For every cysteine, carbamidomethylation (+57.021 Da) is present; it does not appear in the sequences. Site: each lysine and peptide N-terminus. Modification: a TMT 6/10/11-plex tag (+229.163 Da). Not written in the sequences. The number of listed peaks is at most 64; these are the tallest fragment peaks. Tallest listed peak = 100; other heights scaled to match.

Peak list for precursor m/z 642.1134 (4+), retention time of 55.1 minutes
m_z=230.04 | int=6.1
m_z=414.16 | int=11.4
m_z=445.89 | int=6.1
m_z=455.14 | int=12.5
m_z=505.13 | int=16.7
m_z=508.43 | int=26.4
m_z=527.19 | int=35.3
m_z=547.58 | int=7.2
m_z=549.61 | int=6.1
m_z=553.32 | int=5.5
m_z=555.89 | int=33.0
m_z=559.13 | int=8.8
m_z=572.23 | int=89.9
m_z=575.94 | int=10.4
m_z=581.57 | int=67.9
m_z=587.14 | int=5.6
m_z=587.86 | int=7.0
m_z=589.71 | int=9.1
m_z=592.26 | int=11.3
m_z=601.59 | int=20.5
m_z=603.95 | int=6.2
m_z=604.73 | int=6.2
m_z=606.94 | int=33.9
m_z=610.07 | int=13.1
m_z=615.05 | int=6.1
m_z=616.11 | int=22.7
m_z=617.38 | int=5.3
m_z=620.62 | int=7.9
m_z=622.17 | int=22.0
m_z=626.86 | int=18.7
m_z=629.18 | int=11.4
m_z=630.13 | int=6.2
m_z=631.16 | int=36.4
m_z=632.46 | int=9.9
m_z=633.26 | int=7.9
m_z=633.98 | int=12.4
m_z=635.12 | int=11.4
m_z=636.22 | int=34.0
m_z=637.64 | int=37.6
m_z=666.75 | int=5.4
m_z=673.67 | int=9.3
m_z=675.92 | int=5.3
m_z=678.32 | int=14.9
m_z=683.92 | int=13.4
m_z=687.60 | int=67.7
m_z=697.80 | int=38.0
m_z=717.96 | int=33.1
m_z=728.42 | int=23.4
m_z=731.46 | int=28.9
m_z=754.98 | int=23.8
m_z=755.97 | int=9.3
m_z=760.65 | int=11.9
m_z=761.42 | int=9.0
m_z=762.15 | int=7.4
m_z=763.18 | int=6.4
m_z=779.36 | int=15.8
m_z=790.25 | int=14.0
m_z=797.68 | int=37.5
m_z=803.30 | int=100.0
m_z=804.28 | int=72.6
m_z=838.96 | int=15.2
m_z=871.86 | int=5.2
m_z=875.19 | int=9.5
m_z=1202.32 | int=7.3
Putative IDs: {"ALPQNKPRPLTQEEMAQR": "confident"}
Modified residues: only the fixed ones
Theoretical neutral mass: 2564.4263 Da
Precursor mass error: -0.7 ppm
Explained intensity: 13%
Bonds covered: 5 of 17
Source protein: Elongation factor-like GTPase 1 (Efl1, Q8C0D5)
Protein's organism: Mus musculus
What each peak is:
637.64  precursor-H2O 4+
555.89  b6 2+
731.46  b9 2+ or b15 3+
728.42  y12 2+
505.13  y4
414.16  b2
559.13  b11 3+
553.32  y9 2+
617.38  y5-NH3

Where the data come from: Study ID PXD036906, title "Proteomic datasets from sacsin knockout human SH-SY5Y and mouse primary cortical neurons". The sample was sourced from Mus musculus. Digested with trypsin. The fragments were produced by CID. Fragment m/z values are accurate only to about 0.5.